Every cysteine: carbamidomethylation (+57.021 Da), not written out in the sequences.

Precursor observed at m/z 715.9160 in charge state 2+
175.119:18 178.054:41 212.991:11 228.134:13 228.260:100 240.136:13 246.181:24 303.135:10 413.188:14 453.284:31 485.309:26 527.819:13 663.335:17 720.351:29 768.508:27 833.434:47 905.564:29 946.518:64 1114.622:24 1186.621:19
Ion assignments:
y2	246.181
y5	485.309
y8	768.508
y9	905.564
y9^2	453.284
b4	413.188
b6	663.335
b7	720.351
b8	833.434
b9	946.518
b11	1114.622
int. PAA	240.136
Putative peptide: (-17.03)-QMLGIHGLLPAAVK
Match confidence: near certain
Other possibilities: none close
Formula: C66H111N17O16S
Monoisotopic mass: 1429.8115 Da
Intensity explained: 60%
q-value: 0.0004

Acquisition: Organism of origin: Temnothorax nylanderi. Proteins were digested with trypsin. The peptide ions were fragmented by HCD; the mass spectrometer was Q Exactive HF.